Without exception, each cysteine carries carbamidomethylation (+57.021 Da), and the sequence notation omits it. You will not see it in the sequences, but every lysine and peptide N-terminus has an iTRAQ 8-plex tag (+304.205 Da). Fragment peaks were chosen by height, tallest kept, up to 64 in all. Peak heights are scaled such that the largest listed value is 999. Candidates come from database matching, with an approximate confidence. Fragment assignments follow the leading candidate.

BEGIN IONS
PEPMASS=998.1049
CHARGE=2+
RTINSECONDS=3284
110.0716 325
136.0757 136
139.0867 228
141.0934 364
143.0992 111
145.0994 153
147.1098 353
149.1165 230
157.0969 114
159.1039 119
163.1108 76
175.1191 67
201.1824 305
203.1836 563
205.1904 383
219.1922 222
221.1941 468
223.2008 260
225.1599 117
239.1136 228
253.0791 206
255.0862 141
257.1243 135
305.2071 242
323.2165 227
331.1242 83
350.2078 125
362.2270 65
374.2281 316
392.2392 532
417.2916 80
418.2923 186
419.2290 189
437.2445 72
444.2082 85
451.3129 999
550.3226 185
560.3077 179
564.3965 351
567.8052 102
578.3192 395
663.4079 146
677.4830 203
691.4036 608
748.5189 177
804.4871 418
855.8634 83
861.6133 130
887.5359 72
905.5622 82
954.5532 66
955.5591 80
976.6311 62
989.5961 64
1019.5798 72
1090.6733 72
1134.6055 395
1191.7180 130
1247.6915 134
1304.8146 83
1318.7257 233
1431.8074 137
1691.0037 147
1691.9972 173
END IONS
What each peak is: 451.3129 = y1 +K | 564.3965 = y2 +I | 677.4830 = y3 +L | 748.5189 = y4 +A | 976.6311 = y6 +DI | 1090.6733 = y7 +N | 1191.7180 = y8 +T | 1304.8146 = y9 +L | 392.2392 = b1 +S | 578.3192 = b2 +W | 691.4036 = b3 +L | 804.4871 = b4 +L | 1019.5798 = b6 +TN | 1134.6055 = b7 +D | 1247.6915 = b8 +I | 1318.7257 = b9 +A | 1431.8074 = b10 +L | 560.3077 = b2-H2O | 550.3226 = a2 | 663.4079 = a3 | 989.5961 = precursor-NH3++ | 331.1242 = TND internal | 444.2082 = LTND internal
Call: SWLLTNDIALIK
How sure: firm
Mods: only the fixed ones
Molecular formula: C79[13C]14H155N21[15N]2O24
Error: -3.7 ppm
Matched intensity: 43%
Protein: Chymotrypsin BII (P36178)
Protein's organism: Penaeus vannamei
Specificity: one end was not made by the enzyme

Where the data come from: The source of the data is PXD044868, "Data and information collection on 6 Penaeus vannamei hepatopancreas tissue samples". This sample is of Penaeus vannamei origin. Sample conditions: material: hepatopancreas; treatment: white spot syndrome virus infection; time: 12 h post infection. Cleaved with trypsin. The measurements were made on Q Exactive HF.